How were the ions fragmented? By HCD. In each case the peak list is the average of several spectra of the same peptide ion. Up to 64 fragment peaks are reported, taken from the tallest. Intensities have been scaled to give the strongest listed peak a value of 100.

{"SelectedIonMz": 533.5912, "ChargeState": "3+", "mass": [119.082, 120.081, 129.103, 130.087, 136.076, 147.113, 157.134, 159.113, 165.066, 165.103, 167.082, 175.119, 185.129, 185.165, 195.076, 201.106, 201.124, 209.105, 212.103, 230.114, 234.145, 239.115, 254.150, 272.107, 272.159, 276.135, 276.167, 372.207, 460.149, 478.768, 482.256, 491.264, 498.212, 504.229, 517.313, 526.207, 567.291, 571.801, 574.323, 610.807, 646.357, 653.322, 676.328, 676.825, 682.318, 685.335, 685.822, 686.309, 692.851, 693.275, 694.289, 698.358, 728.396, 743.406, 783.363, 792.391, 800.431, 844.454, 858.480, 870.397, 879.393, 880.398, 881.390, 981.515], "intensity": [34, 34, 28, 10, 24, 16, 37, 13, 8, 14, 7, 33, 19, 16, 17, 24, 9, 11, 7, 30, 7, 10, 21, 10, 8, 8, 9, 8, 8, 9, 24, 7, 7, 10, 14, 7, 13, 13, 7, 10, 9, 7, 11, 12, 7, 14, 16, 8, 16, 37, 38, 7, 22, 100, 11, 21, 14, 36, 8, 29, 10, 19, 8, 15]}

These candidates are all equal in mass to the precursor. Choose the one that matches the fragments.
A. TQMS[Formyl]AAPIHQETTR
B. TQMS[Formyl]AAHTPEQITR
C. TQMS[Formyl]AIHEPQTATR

B, namely TQMS[Formyl]AAHTPEQITR. Tally of matched b and y ions: 6 for A, 11 for B and 4 for C.

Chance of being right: 99%
Assigned peaks: 743.406 is y6, 844.454 is y7, 175.119 is y1, 230.114 is b2, 482.256 is y8-H2O^2, 981.515 is y8, 685.335 is y12^2, 517.313 is y4, 676.825 is y12-NH3^2, 676.328 is y12-H2O^2, 610.807 is y11-H2O^2, 646.357 is y5, 276.167 is y2, 372.207 is y6^2, 212.103 is b2-H2O, 491.264 is y8^2